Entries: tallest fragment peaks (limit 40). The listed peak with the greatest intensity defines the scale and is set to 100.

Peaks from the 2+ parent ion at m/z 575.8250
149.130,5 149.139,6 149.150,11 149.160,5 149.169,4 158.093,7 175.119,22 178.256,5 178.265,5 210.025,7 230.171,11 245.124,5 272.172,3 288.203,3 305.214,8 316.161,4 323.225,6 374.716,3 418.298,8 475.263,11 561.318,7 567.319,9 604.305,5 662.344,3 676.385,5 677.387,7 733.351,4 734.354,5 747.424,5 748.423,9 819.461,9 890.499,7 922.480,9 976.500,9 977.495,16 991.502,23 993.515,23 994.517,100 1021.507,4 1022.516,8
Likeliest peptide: [TMTpro]-IEEAAASR, firm, 99%
Chemical formula: C42[13C]7H84N12[15N]2O17
Intensity explained: 20%
Source protein: Papilin (Papln, Q9EPX2)
Position in protein: 214-221
Protein's organism: Mus musculus
Neutral mass: 1149.635 Da
Residues the ladder does not order: A5-S7
Labelled peaks:
149.130,5[none] 149.139,6[none] 149.150,11[none] 149.160,5[none] 149.169,4[none] 158.093,7[y1-NH3] 175.119,22[y1] 178.256,5[none] 178.265,5[none] 210.025,7[none] 230.171,11[none] 245.124,5[y2-NH3] 272.172,3[none] 288.203,3[none] 305.214,8[intact tag] 316.161,4[y3-NH3] 323.225,6[none] 374.716,3[none] 418.298,8[b1] 475.263,11[y5] 561.318,7[none] 567.319,9[none] 604.305,5[y6] 662.344,3[none] 676.385,5[b3] 677.387,7[none] 733.351,4[y7] 734.354,5[none] 747.424,5[b4] 748.423,9[none] 819.461,9[none] 890.499,7[none] 922.480,9[none] 976.500,9[none] 977.495,16[none] 991.502,23[none] 993.515,23[none] 994.517,100[none] 1021.507,4[none] 1022.516,8[none]

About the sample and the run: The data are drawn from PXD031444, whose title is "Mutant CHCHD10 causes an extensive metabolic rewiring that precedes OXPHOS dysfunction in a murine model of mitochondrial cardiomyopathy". The sample material stems from Mus musculus. Sample conditions: material: heart. The protease used was trypsin. Acquisition: HCD on Orbitrap Fusion Lumos.